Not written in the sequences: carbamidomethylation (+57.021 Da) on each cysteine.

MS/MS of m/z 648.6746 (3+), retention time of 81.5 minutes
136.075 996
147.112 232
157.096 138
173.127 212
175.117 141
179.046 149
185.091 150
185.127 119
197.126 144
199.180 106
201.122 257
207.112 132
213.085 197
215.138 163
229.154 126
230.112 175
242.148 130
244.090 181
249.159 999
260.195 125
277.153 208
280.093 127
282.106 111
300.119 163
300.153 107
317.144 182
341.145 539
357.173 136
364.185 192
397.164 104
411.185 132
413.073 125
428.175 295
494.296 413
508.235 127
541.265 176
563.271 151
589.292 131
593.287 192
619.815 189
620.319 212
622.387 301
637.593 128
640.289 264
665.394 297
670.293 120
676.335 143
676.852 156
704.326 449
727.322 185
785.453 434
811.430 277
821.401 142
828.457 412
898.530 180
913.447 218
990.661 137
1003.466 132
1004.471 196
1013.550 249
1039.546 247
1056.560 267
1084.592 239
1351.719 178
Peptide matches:
  YISPDQLADLYK(+43.01)SFIK (confidence 0.90)
Theoretical neutral mass: 1943.0040 Da
Error: -1.1 ppm
Intensity explained: 49%
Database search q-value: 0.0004
Species: Homo sapiens
Order not fixed by the main ion series: Y1-I2, P4-Q6, L7-A8, S13-F14
Fragment annotation:
Y immonium	136.075
y1	147.112
a2	249.159
y2	260.195
b2	277.153
internal SPD-18	282.106
internal SPD	300.119
internal LAD	300.153
internal PDQ	341.145
internal DQL	357.173
b3	364.185
internal SPDQ	428.175
y4	494.296
internal PDQLAD	640.289
y5	665.394
b6	704.326
y6-17	811.430
y6	828.457
b9	1003.466
y8-17	1039.546
y8	1056.560
y11-17	1351.719

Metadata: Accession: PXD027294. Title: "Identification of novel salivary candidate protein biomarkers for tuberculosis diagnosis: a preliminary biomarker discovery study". Material from Homo sapiens was analysed. Experimental condition: material: saliva. Digestion of the proteins employed trypsin. Fragment spectra were generated by HCD and measured on Q Exactive.